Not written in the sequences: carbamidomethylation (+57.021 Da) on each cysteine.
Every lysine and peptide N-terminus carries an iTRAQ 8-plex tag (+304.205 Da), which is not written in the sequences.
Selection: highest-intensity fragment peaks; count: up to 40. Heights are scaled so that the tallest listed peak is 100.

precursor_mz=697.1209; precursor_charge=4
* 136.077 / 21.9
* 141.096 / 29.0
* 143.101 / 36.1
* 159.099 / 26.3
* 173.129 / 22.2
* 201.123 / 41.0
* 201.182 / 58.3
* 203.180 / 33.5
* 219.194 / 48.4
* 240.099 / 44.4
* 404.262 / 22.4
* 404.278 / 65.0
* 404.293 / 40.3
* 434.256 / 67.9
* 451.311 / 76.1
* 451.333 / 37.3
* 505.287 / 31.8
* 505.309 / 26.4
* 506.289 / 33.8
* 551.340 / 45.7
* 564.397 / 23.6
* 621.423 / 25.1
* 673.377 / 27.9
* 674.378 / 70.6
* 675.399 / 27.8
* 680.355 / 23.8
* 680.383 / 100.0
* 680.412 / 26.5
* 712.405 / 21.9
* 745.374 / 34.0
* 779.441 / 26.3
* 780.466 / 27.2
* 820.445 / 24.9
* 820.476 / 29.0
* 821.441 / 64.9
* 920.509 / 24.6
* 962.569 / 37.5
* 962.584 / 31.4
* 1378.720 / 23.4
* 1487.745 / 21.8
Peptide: VFEVSLADLQGDEDHAFRK selected as M+1, 70%; another sequence or form, 30%
Peak identities:
ion	m/z
y1	451.311
y5	962.584
y17+++	745.374
b1	404.278
b2	551.340
b3	680.383
b4	779.441

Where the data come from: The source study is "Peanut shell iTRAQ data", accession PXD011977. Sample from Arachis hypogaea. The sample: run type: fraction series; material: shell; extract: high-pH reversed-phase peptide fraction; itraq channels: mixed treatment conditions. Protease for the digest: trypsin. Measured on TripleTOF 5600.